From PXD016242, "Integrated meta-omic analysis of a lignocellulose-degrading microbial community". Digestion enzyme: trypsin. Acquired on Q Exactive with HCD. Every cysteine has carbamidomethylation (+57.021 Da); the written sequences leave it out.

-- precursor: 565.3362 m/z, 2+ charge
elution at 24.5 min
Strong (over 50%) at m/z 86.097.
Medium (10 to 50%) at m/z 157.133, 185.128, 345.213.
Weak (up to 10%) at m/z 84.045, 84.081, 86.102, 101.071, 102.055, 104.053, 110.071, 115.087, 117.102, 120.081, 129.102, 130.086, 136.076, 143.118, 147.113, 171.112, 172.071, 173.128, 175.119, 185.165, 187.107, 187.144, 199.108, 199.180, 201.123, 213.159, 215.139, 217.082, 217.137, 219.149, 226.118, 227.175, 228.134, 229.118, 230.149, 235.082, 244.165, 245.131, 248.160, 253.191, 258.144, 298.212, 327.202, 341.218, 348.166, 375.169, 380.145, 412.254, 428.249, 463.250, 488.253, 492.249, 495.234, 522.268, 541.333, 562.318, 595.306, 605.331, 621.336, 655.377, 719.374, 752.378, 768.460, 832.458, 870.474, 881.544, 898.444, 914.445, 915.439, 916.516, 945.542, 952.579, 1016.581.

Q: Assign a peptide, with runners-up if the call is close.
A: IAILNLM(+15.99)PTK
Estimated confidence: almost certain
Other contenders: n/a

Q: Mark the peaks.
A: immonium K-NH3 (84.081) | immonium L/I (86.097) | immonium M (104.053) | y1-H2O (129.102) | y1-NH3 (130.086) | y1 (147.113) | a2 (157.133) | int PT-CO (171.112) | b2 (185.128) | int PT (199.108) | int IL-CO (199.180) | int IL (227.175) | int LN (228.134) | y2-H2O (230.149) | y2 (248.160) | b3 (298.212) | y3-H2O (327.202) | int ILN (341.218) | y3 (345.213) | int NLM(+15.99) (375.169) | int AILN (412.254) | y4-CH4SO (428.249) | int LNLM(+15.99) (488.253) | y4 (492.249) | y5-CH4SO (541.333) | y5 (605.331) | y6-CH4SO (655.377) | y6 (719.374) | y7-CH4SO (768.460) | y7 (832.458) | y8-CH4SO (881.544) | y8 (945.542) | y9-CH4SO (952.579) | y9 (1016.581)
Probably co-isolated: TDYMVAFER (2+, m/z 566.26): y1 (175.119) | b2 (217.082) | b3 (380.145) | y4 (522.268) | y5 (621.336) | y6 (752.378) | y7 (915.439)